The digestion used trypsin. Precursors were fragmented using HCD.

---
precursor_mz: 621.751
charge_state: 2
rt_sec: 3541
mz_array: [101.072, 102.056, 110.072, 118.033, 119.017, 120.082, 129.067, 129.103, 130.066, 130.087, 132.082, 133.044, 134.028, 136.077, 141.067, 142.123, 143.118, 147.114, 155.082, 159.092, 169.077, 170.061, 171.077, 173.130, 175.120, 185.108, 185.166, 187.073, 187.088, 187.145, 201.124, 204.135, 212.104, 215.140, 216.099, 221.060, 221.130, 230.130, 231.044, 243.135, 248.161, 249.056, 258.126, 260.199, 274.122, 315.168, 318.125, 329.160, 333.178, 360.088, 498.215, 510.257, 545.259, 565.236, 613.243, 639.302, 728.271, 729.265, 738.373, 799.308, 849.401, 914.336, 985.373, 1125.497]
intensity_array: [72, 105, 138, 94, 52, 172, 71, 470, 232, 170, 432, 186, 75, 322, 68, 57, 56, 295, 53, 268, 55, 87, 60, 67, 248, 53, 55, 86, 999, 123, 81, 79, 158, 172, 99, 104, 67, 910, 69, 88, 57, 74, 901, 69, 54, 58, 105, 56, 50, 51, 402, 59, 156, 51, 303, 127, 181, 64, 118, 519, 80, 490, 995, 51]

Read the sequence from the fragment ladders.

Since the precursor at m/z 621.751 has charge 2+, its neutral mass is 1241.487 Da.

y-ion ladder, read starting at the C-terminus, from H2O plus a proton (19.018):
y1 175.120: +156.102 = R
y3 498.215: +323.095 = a gap consistent with C(+57.02) + Y
y4 613.243: +115.028 = a mass that would fit D
y5 728.271: +115.028 = D
y6 799.308: +71.037 = A
y7 914.336: +115.028 = D
y8 985.373: +71.037 = A
Last y ion to MH+: 257.12 = a gap consistent with A + W, or E + K

b ions in order from the N-terminus, measured from a proton (1.007):
b2 258.126: +257.119 = a gap consistent with A + W, or E + K, or E + Q
b3 329.160: +71.034 = A

Combined: [gap 257.119]ADAD[gap 115.028][gap 323.095]R. These steps give only the mass of each gap.

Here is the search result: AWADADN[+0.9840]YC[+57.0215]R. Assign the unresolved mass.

Gap 257.119 -> AW (257.116)
Gap 115.028 -> N[+0.9840] (115.027)
Gap 323.095 -> YC[+57.0215] (323.094)
The whole peptide comes to 1241.477 Da, against 1241.487 measured.

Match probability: 0.99
Annotated peaks: 133.044 (C(cam) immonium); 136.077 (Y immonium); 159.092 (W immonium); 175.120 (y1); 187.073 (int(AD)); 230.130 (a2); 258.126 (b2); 318.125 (y2-NH3); 329.160 (b3); 498.215 (y3); 613.243 (y4); 728.271 (y5); 799.308 (y6); 914.336 (y7); 985.373 (y8)